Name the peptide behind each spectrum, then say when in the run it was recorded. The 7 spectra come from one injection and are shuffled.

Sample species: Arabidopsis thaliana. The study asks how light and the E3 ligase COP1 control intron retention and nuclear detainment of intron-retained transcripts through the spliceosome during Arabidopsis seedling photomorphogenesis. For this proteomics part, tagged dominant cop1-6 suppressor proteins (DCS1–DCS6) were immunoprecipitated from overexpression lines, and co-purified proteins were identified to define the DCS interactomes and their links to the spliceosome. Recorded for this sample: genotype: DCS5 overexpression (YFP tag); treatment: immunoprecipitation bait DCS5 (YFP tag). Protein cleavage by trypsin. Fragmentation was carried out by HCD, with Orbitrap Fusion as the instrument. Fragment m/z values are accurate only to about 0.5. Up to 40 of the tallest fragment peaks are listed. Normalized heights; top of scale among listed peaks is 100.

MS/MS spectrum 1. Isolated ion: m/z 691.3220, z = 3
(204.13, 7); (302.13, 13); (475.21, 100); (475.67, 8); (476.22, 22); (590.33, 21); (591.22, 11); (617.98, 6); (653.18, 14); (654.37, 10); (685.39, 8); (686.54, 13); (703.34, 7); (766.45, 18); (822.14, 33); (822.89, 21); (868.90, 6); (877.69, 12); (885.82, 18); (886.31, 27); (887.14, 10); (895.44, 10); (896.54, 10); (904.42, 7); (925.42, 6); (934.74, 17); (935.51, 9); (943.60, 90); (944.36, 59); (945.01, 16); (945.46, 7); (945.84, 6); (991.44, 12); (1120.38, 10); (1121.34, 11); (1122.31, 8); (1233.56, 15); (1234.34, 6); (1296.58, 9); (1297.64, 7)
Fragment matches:
| m/z | ion |
|---|---|
| 204.13 | y2 |
| 302.13 | b3 |
| 475.21 | y5 |
| 590.33 | y6 |
| 591.22 | y6 13C |
| 703.34 | y7 |
| 822.14 | y16^2 |
| 885.82 | y18^2 |
| 904.42 | y9 |
| 943.60 | y19^2 |
| 991.44 | y10 |
| 1120.38 | y11 |
| 1233.56 | y12 |
Putative peptide: SVDGASGQHIESSNIDPSSGK - very strong, 99%
Recorded at 31.4 min

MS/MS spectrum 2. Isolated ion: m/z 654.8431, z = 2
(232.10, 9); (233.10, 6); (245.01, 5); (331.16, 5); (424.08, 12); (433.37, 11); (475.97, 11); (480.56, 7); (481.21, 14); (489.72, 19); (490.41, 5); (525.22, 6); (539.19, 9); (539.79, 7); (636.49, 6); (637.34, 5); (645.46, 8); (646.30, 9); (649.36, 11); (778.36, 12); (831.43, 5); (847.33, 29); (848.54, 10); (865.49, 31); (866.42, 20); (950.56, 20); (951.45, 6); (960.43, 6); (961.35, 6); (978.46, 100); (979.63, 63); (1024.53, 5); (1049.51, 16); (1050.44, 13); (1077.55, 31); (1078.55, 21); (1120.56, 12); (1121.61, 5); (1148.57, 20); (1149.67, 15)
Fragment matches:
| m/z | ion |
|---|---|
| 232.10 | y3 |
| 331.16 | y4 |
| 433.37 | b3 or b7^2 |
| 489.72 | b8^2 |
| 539.19 | b9^2 |
| 649.36 | b5 |
| 778.36 | b6 |
| 847.33 | b7-H2O |
| 865.49 | b7 |
| 866.42 | b7 13C |
| 960.43 | b8-H2O |
| 961.35 | b8-NH3 |
| 978.46 | b8 |
| 979.63 | b8 13C |
| 1049.51 | a9 |
| 1077.55 | b9 |
| 1078.55 | b9 13C |
| 1120.56 | a10 |
| 1148.57 | b10 |
| 1149.67 | b10 13C |
Putative peptide: LRYTDESLVAAA - very strong, 99%
Recorded at 49.1 min

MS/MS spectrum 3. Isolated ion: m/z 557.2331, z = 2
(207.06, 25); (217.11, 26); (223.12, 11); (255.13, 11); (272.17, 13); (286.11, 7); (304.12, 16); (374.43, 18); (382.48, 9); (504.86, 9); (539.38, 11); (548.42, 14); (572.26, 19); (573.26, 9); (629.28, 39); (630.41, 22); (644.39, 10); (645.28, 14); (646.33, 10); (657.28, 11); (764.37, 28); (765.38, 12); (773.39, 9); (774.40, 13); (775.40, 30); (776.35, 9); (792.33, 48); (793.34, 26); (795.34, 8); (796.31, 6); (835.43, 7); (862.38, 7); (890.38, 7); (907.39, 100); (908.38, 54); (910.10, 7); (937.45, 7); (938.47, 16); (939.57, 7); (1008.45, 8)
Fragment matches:
| m/z | ion |
|---|---|
| 207.06 | y2 |
| 255.13 | b2-NH3 |
| 272.17 | b2 |
| 304.12 | y3-H2O |
| 504.86 | b8^2 |
| 548.42 | parent-H2O^2 |
| 572.26 | b4 |
| 573.26 | b4 13C |
| 629.28 | b5 |
| 764.37 | a6 |
| 774.40 | b6-H2O |
| 775.40 | b6-NH3 |
| 776.35 | b6-NH3 13C |
| 792.33 | b6 |
| 793.34 | b6 13C |
| 890.38 | b7-NH3 |
| 907.39 | b7 |
| 908.38 | b7 13C |
| 1008.45 | b8 |
Putative peptide: DRWNGYDTS - very strong, 99%
Recorded at 34.0 min

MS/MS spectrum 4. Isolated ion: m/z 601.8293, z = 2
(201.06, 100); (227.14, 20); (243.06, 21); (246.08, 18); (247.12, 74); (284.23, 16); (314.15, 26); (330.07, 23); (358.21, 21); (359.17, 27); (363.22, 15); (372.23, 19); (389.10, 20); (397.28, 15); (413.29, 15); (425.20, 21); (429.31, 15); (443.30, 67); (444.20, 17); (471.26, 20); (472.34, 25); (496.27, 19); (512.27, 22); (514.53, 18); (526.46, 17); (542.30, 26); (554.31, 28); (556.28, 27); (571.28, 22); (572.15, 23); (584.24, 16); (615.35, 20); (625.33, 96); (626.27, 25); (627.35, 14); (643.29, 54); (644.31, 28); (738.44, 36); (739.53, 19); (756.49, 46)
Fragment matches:
| m/z | ion |
|---|---|
| 201.06 | b2 |
| 247.12 | y2 |
| 314.15 | b3 |
| 425.20 | b4-H2O |
| 443.30 | b4 |
| 444.20 | b4 13C |
| 542.30 | y5-H2O |
| 554.31 | b5-H2O |
| 615.35 | a6 |
| 625.33 | b6-H2O |
| 626.27 | b6-H2O 13C |
| 643.29 | b6 |
| 644.31 | b6 13C |
| 738.44 | b7-H2O |
| 739.53 | b7-H2O 13C |
| 756.49 | b7 |
Putative peptide: SIIEEALVTVE - very strong, 99%
Recorded at 75.6 min

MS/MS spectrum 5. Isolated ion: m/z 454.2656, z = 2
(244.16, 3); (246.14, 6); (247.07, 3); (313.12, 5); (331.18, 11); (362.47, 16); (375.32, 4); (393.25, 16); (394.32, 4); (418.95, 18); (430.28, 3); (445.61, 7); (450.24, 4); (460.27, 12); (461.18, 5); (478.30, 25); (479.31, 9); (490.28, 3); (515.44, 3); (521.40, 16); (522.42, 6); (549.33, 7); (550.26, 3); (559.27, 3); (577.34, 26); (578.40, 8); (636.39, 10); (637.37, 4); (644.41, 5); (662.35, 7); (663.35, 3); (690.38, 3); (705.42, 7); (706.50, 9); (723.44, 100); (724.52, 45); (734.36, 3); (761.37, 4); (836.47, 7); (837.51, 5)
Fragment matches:
| m/z | ion |
|---|---|
| 244.16 | a3 |
| 246.14 | y2 |
| 362.47 | y6^2 |
| 375.32 | y3-H2O |
| 393.25 | y3 |
| 394.32 | y3 13C |
| 418.95 | y7^2 |
| 521.40 | y4 |
| 522.42 | y4 13C |
| 636.39 | y5 |
| 637.37 | y5 13C |
| 644.41 | b6-H2O |
| 662.35 | b6 |
| 663.35 | b6 13C |
| 705.42 | y6-H2O |
| 723.44 | y6 |
| 724.52 | y6 13C |
| 761.37 | b7 |
| 836.47 | y7 |
| 837.51 | y7 13C |
Putative peptide: ALSDKFVK - very strong, 99%
Recorded at 31.2 min

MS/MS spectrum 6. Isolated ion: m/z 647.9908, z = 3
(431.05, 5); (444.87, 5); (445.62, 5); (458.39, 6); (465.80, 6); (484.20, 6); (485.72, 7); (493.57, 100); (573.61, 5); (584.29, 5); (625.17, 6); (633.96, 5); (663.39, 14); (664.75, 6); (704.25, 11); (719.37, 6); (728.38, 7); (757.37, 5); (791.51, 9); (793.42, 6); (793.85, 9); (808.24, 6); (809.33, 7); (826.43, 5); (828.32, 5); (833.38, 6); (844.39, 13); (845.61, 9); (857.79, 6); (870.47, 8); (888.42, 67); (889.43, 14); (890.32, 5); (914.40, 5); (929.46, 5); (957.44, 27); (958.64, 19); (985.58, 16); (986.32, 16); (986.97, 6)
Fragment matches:
| m/z | ion |
|---|---|
| 458.39 | y4 |
| 493.57 | y9^2 |
| 704.25 | y6 |
| 757.37 | b7 |
| 791.51 | y7 |
| 826.43 | b8-H2O |
| 844.39 | b8 |
| 888.42 | y8 |
| 889.43 | y8 13C |
| 957.44 | b9 |
| 985.58 | y9 |
Putative peptide: GKEEPESSLPPSMDGLLR - very strong, 99%
Recorded at 56.9 min

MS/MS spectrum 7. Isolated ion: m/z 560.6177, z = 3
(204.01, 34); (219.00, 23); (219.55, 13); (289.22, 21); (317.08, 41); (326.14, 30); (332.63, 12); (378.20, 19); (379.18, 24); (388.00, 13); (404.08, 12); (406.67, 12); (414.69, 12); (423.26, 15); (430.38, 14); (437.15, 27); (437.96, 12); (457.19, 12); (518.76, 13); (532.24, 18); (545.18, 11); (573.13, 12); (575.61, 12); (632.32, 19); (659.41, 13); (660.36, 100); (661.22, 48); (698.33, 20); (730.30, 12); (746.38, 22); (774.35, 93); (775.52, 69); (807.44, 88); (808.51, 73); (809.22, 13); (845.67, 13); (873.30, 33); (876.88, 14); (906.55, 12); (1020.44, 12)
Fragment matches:
| m/z | ion |
|---|---|
| 204.01 | y2 |
| 219.00 | a2 |
| 317.08 | y3 |
| 388.00 | b6^2 |
| 404.08 | y7^2 |
| 430.38 | y4 |
| 437.15 | b7^2 |
| 532.24 | b4 |
| 575.61 | b9^2 |
| 632.32 | a5 |
| 660.36 | y6 |
| 661.22 | y6 13C |
| 746.38 | a6 |
| 774.35 | b6 |
| 807.44 | y7 |
| 873.30 | b7 |
| 906.55 | y8 |
| 1020.44 | b8 or y9 |
Putative peptide: DMREQNVFETLIGK - very strong, 99%
Recorded at 67.1 min